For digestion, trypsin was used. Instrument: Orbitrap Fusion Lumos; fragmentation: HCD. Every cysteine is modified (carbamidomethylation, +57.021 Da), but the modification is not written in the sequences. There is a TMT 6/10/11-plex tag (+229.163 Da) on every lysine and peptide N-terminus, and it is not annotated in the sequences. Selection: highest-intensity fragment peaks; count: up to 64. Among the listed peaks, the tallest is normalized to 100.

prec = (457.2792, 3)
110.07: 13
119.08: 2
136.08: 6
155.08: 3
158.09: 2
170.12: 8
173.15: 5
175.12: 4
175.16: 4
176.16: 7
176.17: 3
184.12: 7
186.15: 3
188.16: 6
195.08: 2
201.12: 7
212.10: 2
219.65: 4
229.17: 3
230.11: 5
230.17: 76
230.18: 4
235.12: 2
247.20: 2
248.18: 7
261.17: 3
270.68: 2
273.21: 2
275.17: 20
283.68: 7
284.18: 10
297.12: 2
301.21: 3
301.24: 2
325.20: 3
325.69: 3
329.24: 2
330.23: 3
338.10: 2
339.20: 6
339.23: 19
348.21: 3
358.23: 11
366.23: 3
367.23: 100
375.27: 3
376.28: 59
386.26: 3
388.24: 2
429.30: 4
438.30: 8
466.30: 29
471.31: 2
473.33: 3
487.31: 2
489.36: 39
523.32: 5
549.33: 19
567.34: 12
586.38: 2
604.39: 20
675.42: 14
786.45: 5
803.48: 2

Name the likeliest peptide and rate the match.
HVTQADLK (firm)

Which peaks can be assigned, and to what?
y1 376.28; y2 489.36; y3 604.39; y4 675.42; y5 803.48; b1 367.23; b1^2 184.12; b2 466.30; b3 567.34; b3^2 284.18; b4^2 348.21; y3-H2O 586.38; y5-NH3 786.45; b3-H2O 549.33; b3-H2O^2 275.17; b4-H2O^2 339.20; a1 339.23; a2 438.30; internal-VT 201.12; internal-TQ-H2O 212.10; internal-TQ 230.11; immonium H 110.07; whole tag 230.17

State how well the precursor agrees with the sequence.
Calculation gives m/z 457.2783, hence an error of +2.0 ppm.

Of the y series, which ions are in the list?
y1, y2, y3, y4 and y5.

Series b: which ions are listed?
b1, b2, b3 and b4.